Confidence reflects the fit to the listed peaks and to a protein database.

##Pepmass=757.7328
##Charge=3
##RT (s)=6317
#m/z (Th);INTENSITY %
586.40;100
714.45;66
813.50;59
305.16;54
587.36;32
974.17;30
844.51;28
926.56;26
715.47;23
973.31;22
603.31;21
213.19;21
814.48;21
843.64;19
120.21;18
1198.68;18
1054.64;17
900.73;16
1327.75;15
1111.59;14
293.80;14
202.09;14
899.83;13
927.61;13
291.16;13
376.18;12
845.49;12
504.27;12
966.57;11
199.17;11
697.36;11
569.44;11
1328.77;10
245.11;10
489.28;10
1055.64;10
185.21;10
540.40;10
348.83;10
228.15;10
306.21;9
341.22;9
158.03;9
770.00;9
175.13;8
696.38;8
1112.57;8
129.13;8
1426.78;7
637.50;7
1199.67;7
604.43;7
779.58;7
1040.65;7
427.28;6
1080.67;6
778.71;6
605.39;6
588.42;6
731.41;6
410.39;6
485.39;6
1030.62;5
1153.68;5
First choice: FVELNELLLDKNQEPQWR (confident)
Modified residues: none | Monoisotopic mass: 2270.1695 Da | Mass error: +3.1 ppm | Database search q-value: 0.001 | Protein's organism: Homo sapiens | Observed mass: 2270.177 Da | Specificity: one end was not made by the enzyme | Residues whose order the peaks leave open: F1-E3, L4-N5, E6-L7, L8-E14, P15-W17
Matched peaks: 120.21 (immonium F), 175.13 (y1), 293.80 (y4 2+), 376.18 (b3), 489.28 (y3 or b4), 569.44 (y4-NH3), 586.40 (y4), 587.36 (y4 isotope), 603.31 (b5), 604.43 (b5 isotope), 697.36 (y5-H2O), 843.64 (y6 or b14 2+), 1426.78 (y11)

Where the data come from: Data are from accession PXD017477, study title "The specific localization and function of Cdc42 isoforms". Biological source: Homo sapiens. The study asks whether the two splice isoforms of CDC42, the ubiquitous (CDC42u) and the brain isoform (CDC42b), bind different partners. GFP-tagged constitutively active forms of each isoform, and a GFP-only control, were expressed in HEK cells and pulled down with GFP-Trap beads. Co-precipitated proteins were identified by LC-MS/MS with 4 replicates per condition. Sample conditions: strain: HEK; material: cell lysate; extract: GFP-Trap immunoprecipitation, on-bead trypsin/LysC digest; time: 2 days after transfection. Proteins were digested with trypsin. Mass spectrometer: Orbitrap Fusion. Fragmentation method: HCD. Fragments were measured at unit resolution, so match them within 0.5 m/z.